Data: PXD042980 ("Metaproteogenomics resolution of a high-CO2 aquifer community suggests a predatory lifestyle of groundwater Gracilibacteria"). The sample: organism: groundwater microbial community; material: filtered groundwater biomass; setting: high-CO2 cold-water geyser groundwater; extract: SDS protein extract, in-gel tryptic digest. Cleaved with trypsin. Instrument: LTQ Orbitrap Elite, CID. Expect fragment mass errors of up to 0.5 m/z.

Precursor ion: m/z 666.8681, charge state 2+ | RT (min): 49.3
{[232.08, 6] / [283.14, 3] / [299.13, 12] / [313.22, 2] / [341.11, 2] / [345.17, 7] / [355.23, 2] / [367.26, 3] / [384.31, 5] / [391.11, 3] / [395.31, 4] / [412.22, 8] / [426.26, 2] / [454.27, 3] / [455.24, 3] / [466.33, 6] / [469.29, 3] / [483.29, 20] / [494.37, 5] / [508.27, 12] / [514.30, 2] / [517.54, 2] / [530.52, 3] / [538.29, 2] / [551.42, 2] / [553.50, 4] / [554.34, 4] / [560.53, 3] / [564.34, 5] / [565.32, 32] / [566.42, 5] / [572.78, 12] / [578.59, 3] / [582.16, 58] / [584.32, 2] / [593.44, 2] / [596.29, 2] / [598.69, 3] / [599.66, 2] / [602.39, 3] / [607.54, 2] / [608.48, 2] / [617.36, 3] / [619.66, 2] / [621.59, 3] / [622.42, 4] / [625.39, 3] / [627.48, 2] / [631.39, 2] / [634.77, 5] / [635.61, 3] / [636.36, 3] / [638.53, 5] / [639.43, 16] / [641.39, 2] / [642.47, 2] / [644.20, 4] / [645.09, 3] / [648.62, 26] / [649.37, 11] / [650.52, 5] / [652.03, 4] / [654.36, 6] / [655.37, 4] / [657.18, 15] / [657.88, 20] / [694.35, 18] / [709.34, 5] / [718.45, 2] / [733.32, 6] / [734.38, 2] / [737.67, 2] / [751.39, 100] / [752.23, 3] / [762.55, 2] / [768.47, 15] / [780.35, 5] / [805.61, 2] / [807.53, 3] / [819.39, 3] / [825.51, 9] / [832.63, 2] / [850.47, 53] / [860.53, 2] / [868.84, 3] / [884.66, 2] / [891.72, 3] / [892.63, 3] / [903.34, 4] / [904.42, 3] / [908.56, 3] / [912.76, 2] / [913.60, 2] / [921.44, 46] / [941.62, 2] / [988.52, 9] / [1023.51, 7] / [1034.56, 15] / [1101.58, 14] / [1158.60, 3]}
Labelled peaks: 232.08 -> y2 +GR, 345.17 -> y3 +L, 508.27 -> y4 +Y, 565.32 -> y5 +G, 694.35 -> y6 +E, 751.39 -> y7 +G, 850.47 -> y8 +V, 921.44 -> y9 +A, 1034.56 -> y10 +I, 299.13 -> b3 +VAQ, 412.22 -> b4 +I, 483.29 -> b5 +A, 639.43 -> b7 +VG, 768.47 -> b8 +E, 825.51 -> b9 +G, 988.52 -> b10 +Y, 1101.58 -> b11 +L, 1158.60 -> b12 +G, 733.32 -> y7-H2O, 572.78 -> y11-H2O^2, 395.31 -> b4-NH3, 466.33 -> b5-NH3, 564.34 -> b6-H2O, 622.42 -> b7-NH3, 807.53 -> b9-H2O, 384.31 -> a4, 582.16 -> y11^2 or b6, 657.88 -> precursor-H2O^2, 566.42 -> y5 M+1, 752.23 -> y7 M+1
Putative peptide: VAQIAVGEGYLGR - 99%
PTMs: none
Formula: C59H97N17O18
Mass error: +1.4 ppm
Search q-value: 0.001